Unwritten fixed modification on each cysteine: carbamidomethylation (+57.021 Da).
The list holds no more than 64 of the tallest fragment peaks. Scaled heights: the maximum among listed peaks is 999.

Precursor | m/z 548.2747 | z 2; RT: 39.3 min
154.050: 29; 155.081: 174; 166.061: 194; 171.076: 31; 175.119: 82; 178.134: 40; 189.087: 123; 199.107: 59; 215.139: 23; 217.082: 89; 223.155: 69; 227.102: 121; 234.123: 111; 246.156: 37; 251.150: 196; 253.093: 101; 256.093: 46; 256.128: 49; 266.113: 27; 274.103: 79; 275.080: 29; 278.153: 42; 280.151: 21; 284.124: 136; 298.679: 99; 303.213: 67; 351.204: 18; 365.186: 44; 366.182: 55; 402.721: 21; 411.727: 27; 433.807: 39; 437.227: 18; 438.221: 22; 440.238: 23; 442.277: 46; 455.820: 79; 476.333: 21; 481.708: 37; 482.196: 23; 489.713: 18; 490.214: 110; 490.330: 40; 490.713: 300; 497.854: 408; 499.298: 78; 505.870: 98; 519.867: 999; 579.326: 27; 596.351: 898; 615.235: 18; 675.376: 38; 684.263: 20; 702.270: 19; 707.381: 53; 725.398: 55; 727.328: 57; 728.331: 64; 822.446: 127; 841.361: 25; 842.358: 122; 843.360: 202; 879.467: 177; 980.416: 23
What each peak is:
175.12 → y1 +R
246.16 → y2 +A
442.28 → y4 +PV
499.30 → y5 +G
596.35 → y6 +P
298.68 → y6++
725.40 → y7 +E
822.45 → y8 +P
411.73 → y8++
879.47 → y9 +G
440.24 → y9++
217.08 → b2 +SE
274.10 → b3 +G
579.33 → y6-NH3
707.38 → y7-H2O
402.72 → y8-H2O++
256.09 → b3-H2O
189.09 → a2
266.11 → EGP-H2O internal
284.12 → EGP internal
351.20 → PGPV internal
Proposed sequence: SEGPEPGPVAR
Estimated confidence: 99%
Modified residues: none
Formula: C46H74N14O17
Calculated monoisotopic mass: 1094.5356 Da
Intensity explained: 35%
Protein: Cyclopropane-fatty-acyl-phospholipid synthase (cfa, Q5LS52)
Taxon: Ruegeria pomeroyi
Neutral mass: 1094.535 Da
Order not fixed by the main ion series: S1-E2, P8-V9

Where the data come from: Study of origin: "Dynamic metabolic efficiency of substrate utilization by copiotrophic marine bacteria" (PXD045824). Species in the dataset: Alteromonas macleodii and Ruegeria pomeroyi DSS-3. Conditions of this sample: strain: DSS-3; material: cells; medium: acetate. Digested with trypsin. Mass spectrometer used: Orbitrap Fusion.